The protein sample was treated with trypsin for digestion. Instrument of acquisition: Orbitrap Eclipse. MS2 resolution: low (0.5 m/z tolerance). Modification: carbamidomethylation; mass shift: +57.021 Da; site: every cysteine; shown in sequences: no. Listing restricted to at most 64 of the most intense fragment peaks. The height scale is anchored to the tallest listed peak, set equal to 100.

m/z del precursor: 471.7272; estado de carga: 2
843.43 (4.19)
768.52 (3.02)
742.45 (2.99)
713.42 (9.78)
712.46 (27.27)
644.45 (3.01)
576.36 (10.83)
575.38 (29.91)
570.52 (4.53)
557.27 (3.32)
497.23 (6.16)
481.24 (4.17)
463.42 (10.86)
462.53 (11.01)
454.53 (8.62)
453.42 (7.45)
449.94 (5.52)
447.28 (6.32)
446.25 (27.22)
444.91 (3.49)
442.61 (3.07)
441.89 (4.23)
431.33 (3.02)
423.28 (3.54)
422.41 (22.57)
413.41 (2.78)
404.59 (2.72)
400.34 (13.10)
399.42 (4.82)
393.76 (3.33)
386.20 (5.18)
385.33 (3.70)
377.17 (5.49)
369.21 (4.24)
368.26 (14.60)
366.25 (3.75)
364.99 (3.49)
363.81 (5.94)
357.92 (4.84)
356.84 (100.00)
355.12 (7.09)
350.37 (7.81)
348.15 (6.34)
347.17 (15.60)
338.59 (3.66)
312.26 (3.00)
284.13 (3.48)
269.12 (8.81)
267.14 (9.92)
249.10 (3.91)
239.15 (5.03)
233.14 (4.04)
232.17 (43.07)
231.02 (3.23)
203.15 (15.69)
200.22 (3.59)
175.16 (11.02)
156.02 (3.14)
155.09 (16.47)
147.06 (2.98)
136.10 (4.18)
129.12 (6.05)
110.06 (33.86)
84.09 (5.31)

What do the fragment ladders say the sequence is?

Precursor m/z 471.7272, charge 2+, neutral mass 941.440 Da.

y ions read from the C-terminal end; the starting point is water plus a proton (19.018):
y1 175.16: +156.14 = R
y2 232.17: +57.01 = G
y3 347.17: +115.00 = D
y4 446.25: +99.08 = V
y5 575.38: +129.13 = E
y6 712.46: +137.08 = H
y7 843.43: +130.97 = M
The gap from the last y ion to the whole peptide (MH+) is 99.02, which corresponds to V

Start at 1.007 (a proton) and follow the b series from the N-terminus:
b(n) 368.26: +367.25 = residues left unassigned
b(n) 497.23: +128.97 = E
b(n) 768.52: +271.29 = perhaps D + R (order unknown)
Whole peptide (MH+, less water) minus the last b ion: 155.92 = R

The assignment is VMHEVDGR, and calculation gives its mass as 941.439 Da.

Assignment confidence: secure
Ions assigned: 110.06 -> imm(H) | 175.16 -> y_1 | 203.15 -> a_2 | 232.17 -> y_2 | 347.17 -> y_3 | 356.84 -> y_6++ | 368.26 -> b_3 | 369.21 -> b_3 isotope | 422.41 -> y_7++ | 446.25 -> y_4 | 447.28 -> y_4 isotope | 462.53 -> parent-H2O++ | 497.23 -> b_4 | 557.27 -> y_5-H2O | 575.38 -> y_5 | 576.36 -> y_5 isotope | 712.46 -> y_6 | 713.42 -> y_6 isotope | 768.52 -> b_7 | 843.43 -> y_7